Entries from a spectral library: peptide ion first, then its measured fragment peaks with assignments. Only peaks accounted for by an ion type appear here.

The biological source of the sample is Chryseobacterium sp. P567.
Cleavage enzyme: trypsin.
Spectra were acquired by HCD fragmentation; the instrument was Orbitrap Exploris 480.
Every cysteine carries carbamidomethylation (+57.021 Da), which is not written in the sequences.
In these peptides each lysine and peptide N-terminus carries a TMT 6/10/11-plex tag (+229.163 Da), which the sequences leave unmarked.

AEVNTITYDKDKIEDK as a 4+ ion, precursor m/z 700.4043
mz: 230.170 I: 100 ann: tag ion
mz: 301.207 I: 16 ann: b1
mz: 376.276 I: 57 ann: y1
mz: 430.250 I: 32 ann: b2
mz: 491.303 I: 13 ann: y2
mz: 521.662 I: 74 ann: y7^3
mz: 529.318 I: 20 ann: b3
mz: 545.847 I: 82 ann: y5^2
mz: 620.345 I: 15 ann: y3
mz: 643.361 I: 35 ann: b4
mz: 689.398 I: 30 ann: b12^3
mz: 695.902 I: 18 ann: prec-H2O^4
mz: 696.151 I: 37 ann: prec-NH3^4
mz: 696.402 I: 29 ann: prec-NH3^4+i
mz: 733.431 I: 12 ann: y4
mz: 744.408 I: 41 ann: b5
mz: 781.988 I: 15 ann: y7^2
mz: 808.447 I: 27 ann: b15^3
mz: 839.500 I: 13 ann: y8^2
mz: 854.960 I: 55 ann: b11^2
mz: 857.485 I: 44 ann: b6
mz: 921.035 I: 18 ann: y9^2
mz: 971.557 I: 50 ann: y10^2
mz: 1236.631 I: 28 ann: b9
ID confidence: almost certain, 99%

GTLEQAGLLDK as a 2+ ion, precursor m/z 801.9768
mz: 230.170 I: 100 ann: tag ion
mz: 376.276 I: 46 ann: y1
mz: 473.329 I: 15 ann: a3
mz: 491.302 I: 7 ann: y2
mz: 501.326 I: 6 ann: b3
mz: 630.364 I: 11 ann: b4
mz: 758.423 I: 11 ann: b5
mz: 774.492 I: 10 ann: y5
mz: 792.971 I: 20 ann: prec-H2O^2
mz: 829.463 I: 6 ann: b6
mz: 845.526 I: 7 ann: y6
mz: 973.584 I: 6 ann: y7
mz: 999.570 I: 8 ann: b8
mz: 1227.679 I: 15 ann: b10
ID confidence: almost certain, 98%